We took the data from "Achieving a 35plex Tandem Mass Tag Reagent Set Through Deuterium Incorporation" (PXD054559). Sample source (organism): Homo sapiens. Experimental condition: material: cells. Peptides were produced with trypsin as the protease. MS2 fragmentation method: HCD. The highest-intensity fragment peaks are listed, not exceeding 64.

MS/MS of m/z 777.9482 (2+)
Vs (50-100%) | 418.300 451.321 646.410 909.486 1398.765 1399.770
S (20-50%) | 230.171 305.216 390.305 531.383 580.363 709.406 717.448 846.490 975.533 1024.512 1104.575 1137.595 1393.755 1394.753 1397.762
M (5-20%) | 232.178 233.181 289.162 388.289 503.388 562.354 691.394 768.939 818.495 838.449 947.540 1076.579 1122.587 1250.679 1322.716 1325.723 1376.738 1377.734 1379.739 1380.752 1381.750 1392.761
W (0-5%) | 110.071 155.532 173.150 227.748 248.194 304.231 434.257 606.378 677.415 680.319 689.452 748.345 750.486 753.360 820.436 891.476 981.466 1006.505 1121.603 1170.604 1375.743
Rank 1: (tmtpro)-LIDAEEEK(tmtpro)
Probability correct: 99%
Alternative assignments: none
PTMs: a TMTpro tag on the N-terminus and a TMTpro tag on K8 | Molecular formula: C56[13C]14H117N11[15N]4O23 | Intensity explained: 59% | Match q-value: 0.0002 | Stretches of unproven order: none
Ion assignments: whole tag 305.216; a_1 390.305; b_1 418.300; y_1 451.321; a_2 503.388; b_2 531.383; y_2-H2O 562.354; y_2 580.363; b_3 646.410; a_4 689.452; y_3-H2O 691.394; y_3 709.406; b_4 717.448; prec-H2O²⁺ 768.939; a_5 818.495; y_4-H2O 820.436; y_4 838.449; b_5 846.490; y_5-H2O 891.476; y_5 909.486; a_6 947.540; b_6 975.533; y_6-H2O 1006.505; y_6 1024.512; a_7 1076.579; b_7 1104.575; y_7 1137.595